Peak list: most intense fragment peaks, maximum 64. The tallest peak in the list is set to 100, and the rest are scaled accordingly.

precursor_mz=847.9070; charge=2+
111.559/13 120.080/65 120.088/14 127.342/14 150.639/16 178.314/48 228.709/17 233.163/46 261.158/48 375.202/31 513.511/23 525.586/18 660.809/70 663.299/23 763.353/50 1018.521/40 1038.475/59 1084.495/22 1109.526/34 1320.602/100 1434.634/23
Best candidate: FLNPNAFQAGFGGHAF (90%)
Precursor error: -0.4 ppm
Intensity explained: 68%
Backbone bonds with an ion: 5 of 15
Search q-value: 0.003
Observed mass: 1693.799 Da
Specificity: one end was not made by the enzyme
Peak labels:
m/z 120.080: F immonium
m/z 233.163: a2
m/z 261.158: b2
m/z 375.202: b3
m/z 660.809: y13^2
m/z 763.353: y8
m/z 1038.475: y10
m/z 1109.526: y11
m/z 1320.602: y13
m/z 1434.634: y14

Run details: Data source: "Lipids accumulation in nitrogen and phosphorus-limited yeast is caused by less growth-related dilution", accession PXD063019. Species listed for the study: Yarrowia lipolytica and Rhodotorula toruloides. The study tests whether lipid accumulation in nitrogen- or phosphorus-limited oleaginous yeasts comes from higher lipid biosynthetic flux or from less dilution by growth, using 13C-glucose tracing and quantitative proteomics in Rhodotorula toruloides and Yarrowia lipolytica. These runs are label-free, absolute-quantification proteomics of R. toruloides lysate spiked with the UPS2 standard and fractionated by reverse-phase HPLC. Experimental condition: strain: IFO0880; material: cells; method: label-free data-dependent acquisition, Orbitrap Fusion Lumos. Protease used: trypsin. Precursor fragmentation: HCD.